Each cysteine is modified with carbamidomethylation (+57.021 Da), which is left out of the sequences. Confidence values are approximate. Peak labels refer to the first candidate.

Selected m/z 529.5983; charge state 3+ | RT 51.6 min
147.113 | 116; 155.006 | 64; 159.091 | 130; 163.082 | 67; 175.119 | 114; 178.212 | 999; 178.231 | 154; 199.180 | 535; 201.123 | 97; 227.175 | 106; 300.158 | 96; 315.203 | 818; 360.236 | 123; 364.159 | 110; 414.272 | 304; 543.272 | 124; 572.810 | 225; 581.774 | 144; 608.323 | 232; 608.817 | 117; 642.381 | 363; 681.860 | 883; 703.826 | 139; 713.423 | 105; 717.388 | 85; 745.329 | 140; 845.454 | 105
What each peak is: 147.113 y1, 315.203 y3, 414.272 y4, 642.381 y6, 713.423 y7, 543.272 b3, 745.329 b5, 201.123 y2-NH3, 364.159 b5-H2O++, 300.158 internal ADL, 159.091 immonium W
Candidate peptides: {"WK[+114.0429]NSDEADLVPAK": "high, 99%"}
Mods: a diglycine remnant of ubiquitin on K2
Formula: C69H107N19O24
Precursor error: -0.4 ppm
Explained intensity: 37%
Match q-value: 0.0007
Protein match: Chromobox protein homolog 1 (CBX1, P83916)
Position in protein: 138-150
Order not fixed by the main ion series: W1-N3, S4-D5, D8-L9, P11-A12

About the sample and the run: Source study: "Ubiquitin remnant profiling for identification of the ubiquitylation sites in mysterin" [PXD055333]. The sample material stems from Homo sapiens. Experimental condition: strain: HEK293T; material: cells; extract: K-ε-GG ubiquitin remnant peptide enrichment. The proteins had been digested by trypsin. The spectra come from Orbitrap Fusion Lumos, and fragmentation was by HCD.